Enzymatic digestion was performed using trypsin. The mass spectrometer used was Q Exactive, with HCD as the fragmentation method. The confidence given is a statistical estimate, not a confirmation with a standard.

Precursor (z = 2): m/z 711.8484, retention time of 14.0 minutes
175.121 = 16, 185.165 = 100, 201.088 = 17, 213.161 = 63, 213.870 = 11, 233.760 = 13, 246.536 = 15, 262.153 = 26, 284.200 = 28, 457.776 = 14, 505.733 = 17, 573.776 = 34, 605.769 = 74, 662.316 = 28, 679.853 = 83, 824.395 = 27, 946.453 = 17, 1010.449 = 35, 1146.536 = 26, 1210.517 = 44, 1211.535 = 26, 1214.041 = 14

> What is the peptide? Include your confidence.
1) VIAEGEGTKM(ox)ESR	99%

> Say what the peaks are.
175.12: y1, 185.17: a2, 201.09: AE internal, 213.16: b2, 262.15: y2, 284.20: b3, 505.73: y9²⁺, 573.78: y11-CH4SO²⁺, 605.77: y11²⁺, 662.32: y12²⁺, 679.85: precursor-CH4SO²⁺, 824.40: y7, 1010.45: y9, 1146.54: y11-CH4SO, 1210.52: y11